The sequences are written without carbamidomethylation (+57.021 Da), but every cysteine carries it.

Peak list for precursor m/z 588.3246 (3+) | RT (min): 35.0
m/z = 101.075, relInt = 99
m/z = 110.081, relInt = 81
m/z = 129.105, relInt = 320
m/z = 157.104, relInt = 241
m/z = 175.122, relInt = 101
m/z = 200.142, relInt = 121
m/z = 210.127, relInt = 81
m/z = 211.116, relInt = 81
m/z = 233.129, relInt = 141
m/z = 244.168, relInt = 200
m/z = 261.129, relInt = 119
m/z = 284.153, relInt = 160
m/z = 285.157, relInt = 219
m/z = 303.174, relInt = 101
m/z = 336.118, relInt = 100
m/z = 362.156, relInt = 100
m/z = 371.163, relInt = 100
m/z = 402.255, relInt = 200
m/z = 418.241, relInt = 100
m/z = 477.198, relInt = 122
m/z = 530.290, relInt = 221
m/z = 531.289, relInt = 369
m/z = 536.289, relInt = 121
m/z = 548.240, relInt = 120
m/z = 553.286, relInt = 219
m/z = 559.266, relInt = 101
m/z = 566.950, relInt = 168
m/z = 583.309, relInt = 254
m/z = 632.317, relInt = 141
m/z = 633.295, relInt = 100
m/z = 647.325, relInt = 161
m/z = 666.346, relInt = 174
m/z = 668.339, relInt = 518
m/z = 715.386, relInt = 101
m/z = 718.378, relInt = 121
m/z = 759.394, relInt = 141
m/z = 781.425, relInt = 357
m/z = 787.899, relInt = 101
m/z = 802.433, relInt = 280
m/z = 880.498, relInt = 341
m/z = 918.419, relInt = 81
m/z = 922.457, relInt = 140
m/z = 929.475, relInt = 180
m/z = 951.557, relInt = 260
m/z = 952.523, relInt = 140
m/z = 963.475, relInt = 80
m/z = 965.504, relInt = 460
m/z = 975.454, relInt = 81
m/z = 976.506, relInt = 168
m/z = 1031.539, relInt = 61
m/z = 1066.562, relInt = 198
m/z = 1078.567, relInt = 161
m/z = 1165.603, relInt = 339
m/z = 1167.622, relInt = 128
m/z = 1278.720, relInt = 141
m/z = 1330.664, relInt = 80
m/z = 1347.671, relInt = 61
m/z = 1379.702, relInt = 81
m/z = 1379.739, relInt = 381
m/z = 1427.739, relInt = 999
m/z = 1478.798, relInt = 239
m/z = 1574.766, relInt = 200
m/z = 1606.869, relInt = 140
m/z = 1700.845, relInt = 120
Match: GVQVTLSIYGLHHNPK (firm, 99%)
Mods: none | Monoisotopic mass: 1761.9526 Da | Error: -0.4 ppm | Explained intensity: 31% | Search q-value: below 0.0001 | Neutral mass: 1761.952 Da
Interpreted peaks:
129.105	a2
244.168	y2
285.157	b3
531.289	y9-NH3²⁺
583.309	y10²⁺
632.317	y5
802.433	y7
965.504	y8
1078.567	y9
1165.603	y10
1278.720	y11
1379.739	y12
1478.798	y13
1606.869	y14

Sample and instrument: The sample was digested using trypsin.